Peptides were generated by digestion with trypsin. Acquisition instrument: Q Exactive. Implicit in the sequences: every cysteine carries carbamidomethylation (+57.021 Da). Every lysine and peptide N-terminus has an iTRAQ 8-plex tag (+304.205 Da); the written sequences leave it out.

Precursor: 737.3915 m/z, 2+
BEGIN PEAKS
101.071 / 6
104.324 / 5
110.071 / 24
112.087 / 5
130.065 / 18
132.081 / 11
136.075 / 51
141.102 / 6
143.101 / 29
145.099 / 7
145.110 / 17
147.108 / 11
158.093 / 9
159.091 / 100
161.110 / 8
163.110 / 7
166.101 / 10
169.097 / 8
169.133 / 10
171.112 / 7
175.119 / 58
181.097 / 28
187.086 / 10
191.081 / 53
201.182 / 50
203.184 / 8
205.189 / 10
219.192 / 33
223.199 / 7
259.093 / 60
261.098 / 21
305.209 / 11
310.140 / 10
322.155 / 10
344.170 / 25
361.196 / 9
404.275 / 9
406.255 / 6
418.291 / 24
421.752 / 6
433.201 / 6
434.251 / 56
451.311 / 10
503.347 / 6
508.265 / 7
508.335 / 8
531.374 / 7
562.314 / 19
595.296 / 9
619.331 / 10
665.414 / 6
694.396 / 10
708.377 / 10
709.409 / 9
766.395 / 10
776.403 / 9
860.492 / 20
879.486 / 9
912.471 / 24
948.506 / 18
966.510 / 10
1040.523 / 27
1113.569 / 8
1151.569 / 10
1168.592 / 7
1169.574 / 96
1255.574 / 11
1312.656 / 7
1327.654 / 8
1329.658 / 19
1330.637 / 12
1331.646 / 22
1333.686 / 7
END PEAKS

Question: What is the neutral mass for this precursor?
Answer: 1472.768 Da, obtained as 2 × (m/z − 1.00728).

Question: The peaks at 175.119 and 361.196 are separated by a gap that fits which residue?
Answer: The gap amounts to 186.077; the matching residue is tryptophan (W) at residue mass 186.079.

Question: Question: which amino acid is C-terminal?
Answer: Arginine (R).

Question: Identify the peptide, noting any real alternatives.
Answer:
  EQGFLSFWR (almost certain)

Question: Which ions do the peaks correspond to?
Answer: 101.071 = imm. Q, 112.087 = imm. R-NH3, 158.093 = y1-NH3, 159.091 = imm. W, 175.119 = y1, 305.209 = intact tag, 344.170 = y2-NH3, 361.196 = y2, 406.255 = a1, 434.251 = b1, 508.265 = y3, 562.314 = b2, 595.296 = y4, 619.331 = b3, 708.377 = y5, 766.395 = b4, 879.486 = b5, 912.471 = y7, 948.506 = b6-H2O, 966.510 = b6, 1040.523 = y8, 1113.569 = b7

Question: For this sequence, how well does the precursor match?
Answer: The m/z should be 737.3932 in theory, so the error is -2.3 ppm.

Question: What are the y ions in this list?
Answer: y1, y2, y3, y4, y5, y7 and y8.